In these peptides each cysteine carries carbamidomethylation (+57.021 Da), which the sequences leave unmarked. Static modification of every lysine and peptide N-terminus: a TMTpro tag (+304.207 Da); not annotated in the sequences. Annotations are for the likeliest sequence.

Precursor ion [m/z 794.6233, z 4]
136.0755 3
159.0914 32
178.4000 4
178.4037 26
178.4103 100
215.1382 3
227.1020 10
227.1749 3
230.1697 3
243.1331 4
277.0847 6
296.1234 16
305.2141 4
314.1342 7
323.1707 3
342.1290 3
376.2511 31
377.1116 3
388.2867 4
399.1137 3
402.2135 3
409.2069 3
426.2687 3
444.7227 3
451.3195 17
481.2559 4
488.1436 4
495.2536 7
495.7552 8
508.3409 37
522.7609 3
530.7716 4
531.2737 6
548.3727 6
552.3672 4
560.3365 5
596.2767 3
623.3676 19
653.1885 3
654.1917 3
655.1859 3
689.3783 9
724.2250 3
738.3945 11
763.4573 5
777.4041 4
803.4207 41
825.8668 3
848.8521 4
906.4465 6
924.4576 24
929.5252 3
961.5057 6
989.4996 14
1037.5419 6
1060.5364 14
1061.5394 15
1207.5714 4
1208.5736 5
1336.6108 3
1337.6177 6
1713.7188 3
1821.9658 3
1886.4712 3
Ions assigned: y1 +K 451.3195, y2 +G 508.3409, y3 +D 623.3676, y4 +D 738.3945, y6 +EG 924.4576, y7 +L 1037.5419, b1 +A 376.2511, b3 +PS 560.3365, b4 +E 689.3783, b5 +N 803.4207, b6 +W 989.4996, b7 +A 1060.5364, b8 +M[Oxidation] 1207.5714, b9 +E 1336.6108, y5-H2O 777.4041, y6-H2O 906.4465, a6 961.5057, LE-CO internal 215.1382, PE internal 227.1020, LL internal 227.1749, LE internal 243.1331, M[Oxidation]E internal 277.0847, PSE-H2O internal 296.1234, PSE internal 314.1342, DPE internal 342.1290, GGM[Oxidation]D internal 377.1116, imm. W 159.0914, cleaved tag 305.2141, b7 isotope 1061.5394, b8 isotope 1208.5736
Ranking:
- APSENWAM[Oxidation]EGGM[Oxidation]DPESLLEGDDGK (0.99)
Modified residues: oxidation on M8 and oxidation on M12
Chemical formula: C121[13C]14H209N29[15N]4O50S2
Intensity explained: 60%
Backbone bonds with an ion: 14 of 23
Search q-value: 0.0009
Protein match: DNA (cytosine-5)-methyltransferase 1 (DNMT1, P26358)
Protein positions: 838-861
Species: Homo sapiens
Neutral mass: 3174.464 Da

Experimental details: Source organism: Homo sapiens. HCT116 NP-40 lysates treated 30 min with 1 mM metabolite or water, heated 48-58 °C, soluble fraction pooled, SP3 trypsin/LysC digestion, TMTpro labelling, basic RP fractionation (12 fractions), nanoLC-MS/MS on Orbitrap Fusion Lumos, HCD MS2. Conditions of this sample: strain: HCT116; material: cell lysate; extract: soluble fraction after 48-58 °C heat gradient; multiplexed treatments: water control, O-acetyl-ADP-ribose, ADP-ribose, nicotinamide, NAD, AMP (1 mM each). Enzyme used for proteolysis: trypsin. Which instrument and fragmentation? Orbitrap Fusion Lumos and HCD.